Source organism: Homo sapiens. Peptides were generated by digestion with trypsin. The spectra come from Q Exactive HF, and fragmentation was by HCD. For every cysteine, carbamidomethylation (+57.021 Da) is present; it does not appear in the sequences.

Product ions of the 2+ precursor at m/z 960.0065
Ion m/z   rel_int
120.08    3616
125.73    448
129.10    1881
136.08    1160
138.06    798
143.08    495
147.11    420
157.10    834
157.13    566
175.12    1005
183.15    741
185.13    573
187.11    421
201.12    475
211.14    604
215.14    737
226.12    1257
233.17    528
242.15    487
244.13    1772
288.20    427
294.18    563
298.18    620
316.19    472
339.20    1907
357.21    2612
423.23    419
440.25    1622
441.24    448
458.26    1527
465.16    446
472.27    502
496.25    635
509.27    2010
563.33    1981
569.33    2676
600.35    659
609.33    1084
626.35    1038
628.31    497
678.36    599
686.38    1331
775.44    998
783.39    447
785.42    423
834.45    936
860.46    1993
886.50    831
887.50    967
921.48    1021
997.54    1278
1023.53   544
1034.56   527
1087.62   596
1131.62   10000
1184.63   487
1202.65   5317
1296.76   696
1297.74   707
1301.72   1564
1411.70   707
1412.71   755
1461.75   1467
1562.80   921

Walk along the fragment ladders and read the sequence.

The precursor at m/z 960.0065, charge 2+, has a neutral mass of 1917.998 Da.

Start at 19.018 (water plus a proton) and follow the y series from the C-terminus:
y1 175.12: +156.10 = R
y2 288.20: +113.08 = L/I
y4 563.33: +275.13 = a gap consistent with F + Q, or K + M(+15.99)
y5 678.36: +115.03 = D
y(n) 834.45: +156.09 = a gap consistent with R, or G + V
y(n) 921.48: +87.03 = S
y(n) 1034.56: +113.08 = L/I
y(n) 1131.62: +97.06 = P
y(n) 1202.65: +71.03 = A
y(n) 1301.72: +99.07 = V
y(n) 1461.75: +160.03 = C(+57.02)
y(n) 1562.80: +101.05 = T
Going from the last y ion to the whole peptide (MH+): 356.21 = residues left unassigned

With a proton (1.007) as the starting point, the b ladder from the N-terminus reads:
b(n) 143.08: +142.07 = possibly A + A
b(n) 244.13: +101.05 = T
b(n) 357.21: +113.08 = L/I
b(n) 458.26: +101.05 = T

The steps fix {142.07}TLTCVAPLS{156.09}D{275.13}LR, where a mass stands for residues that they leave open. Each L may be isoleucine.

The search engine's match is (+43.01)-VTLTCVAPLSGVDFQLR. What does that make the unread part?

(+43.01)-V accounts for the 142.07 gap (calc. 142.074).
GV accounts for the 156.09 gap (calc. 156.090).
FQ accounts for the 275.13 gap (calc. 275.127).
Its calculated mass is 1917.998 Da, and the precursor gives 1917.998.

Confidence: 85%
Peak identities: 120.08 = immonium F | 129.10 = GV-CO internal | 143.08 = b1 | 157.10 = GV internal | 175.12 = y1 | 183.15 = PL-CO internal | 201.12 = LS internal | 211.14 = PL internal | 215.14 = TL internal | 226.12 = b2-H2O | 242.15 = QL internal | 244.13 = b2 | 288.20 = y2 | 298.18 = PLS internal | 316.19 = TLT internal | 339.20 = b3-H2O | 357.21 = b3 | 440.25 = b4-H2O | 458.26 = b4 | 509.27 = y9-NH3++ | 563.33 = y4 | 678.36 = y5 | 834.45 = y7 | 921.48 = y8 | 1034.56 = y9 | 1131.62 = y10 | 1184.63 = y11-H2O | 1202.65 = y11 | 1301.72 = y12 | 1461.75 = y13 | 1562.80 = y14